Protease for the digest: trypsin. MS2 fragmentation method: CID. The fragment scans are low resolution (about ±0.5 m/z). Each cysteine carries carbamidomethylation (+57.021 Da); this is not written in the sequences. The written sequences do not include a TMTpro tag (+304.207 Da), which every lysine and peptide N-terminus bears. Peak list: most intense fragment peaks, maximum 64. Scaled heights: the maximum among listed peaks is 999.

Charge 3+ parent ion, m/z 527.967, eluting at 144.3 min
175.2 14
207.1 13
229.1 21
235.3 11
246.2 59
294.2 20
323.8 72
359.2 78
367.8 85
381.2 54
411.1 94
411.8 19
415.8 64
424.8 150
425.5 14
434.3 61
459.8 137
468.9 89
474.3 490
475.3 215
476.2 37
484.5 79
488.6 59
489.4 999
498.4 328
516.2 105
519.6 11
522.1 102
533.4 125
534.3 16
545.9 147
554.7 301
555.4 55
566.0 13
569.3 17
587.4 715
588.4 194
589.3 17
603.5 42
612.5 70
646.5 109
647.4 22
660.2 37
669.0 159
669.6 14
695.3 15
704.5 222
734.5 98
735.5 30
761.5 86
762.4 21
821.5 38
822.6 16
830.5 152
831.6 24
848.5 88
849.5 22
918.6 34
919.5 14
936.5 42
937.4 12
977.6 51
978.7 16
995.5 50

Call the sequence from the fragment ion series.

The neutral mass calculated from the precursor m/z 527.967 and charge 3+ is 1580.879 Da.

Series: y; read from: C-terminus; start: water plus a proton (19.018):
y2 246.2: +227.2 = possibly A + R, or L/I + N, or Q + V
y4 474.3: +228.1 = possibly D + L/I, or E + V, or M + P, or N + N
y5 587.4: +113.1 = L/I
y6 734.5: +147.1 = F
y7 821.5: +87.0 = S
y8 936.5: +115.0 = D
Gap from the last y ion to MH+: 645.4 = a gap that this step does not resolve

b ladder, read from the N-terminal end, beginning with a proton (1.007):
b1 434.3: +433.3 = E with the terminal +304.21
b2 533.4: +99.1 = V
b3 646.5: +113.1 = L/I
b4 761.5: +115.0 = D
b5 848.5: +87.0 = S
b6 995.5: +147.0 = F

From these steps alone: EVLDSFL{228.1}{227.2}. L stands for leucine or isoleucine, which have the same mass.

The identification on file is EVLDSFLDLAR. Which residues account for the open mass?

The gap of 228.1 is DL, calculated 228.111.
The gap of 227.2 is AR, calculated 227.138.
Peptide mass: 1580.873 Da (calculated).

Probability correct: 99%
Fragment matches: 246.2 -> y2+; 474.3 -> y4+; 587.4 -> y5+; 734.5 -> y6+; 367.8 -> y6++; 821.5 -> y7+; 411.1 -> y7++; 936.5 -> y8+; 468.9 -> y8++; 434.3 -> b1+; 533.4 -> b2+; 646.5 -> b3+; 761.5 -> b4+; 848.5 -> b5+; 424.8 -> b5++; 995.5 -> b6+; 498.4 -> b6++; 554.7 -> b7++; 612.5 -> b8++; 669.0 -> b9++; 704.5 -> b10++; 918.6 -> y8-H2O+; 459.8 -> y8-H2O++; 830.5 -> b5-H2O+; 415.8 -> b5-H2O++; 977.6 -> b6-H2O+; 489.4 -> b6-H2O++; 545.9 -> b7-H2O++; 603.5 -> b8-H2O++; 522.1 -> prec-H2O+++; 475.3 -> y4+ isotope; 534.3 -> b2+ isotope; 588.4 -> y5+ isotope; 647.4 -> b3+ isotope; 735.5 -> y6+ isotope; 762.4 -> b4+ isotope; 822.6 -> y7+ isotope; 831.6 -> b5-H2O+ isotope; 849.5 -> b5+ isotope; 919.5 -> y8-H2O+ isotope; 937.4 -> y8+ isotope; 978.7 -> b6-H2O+ isotope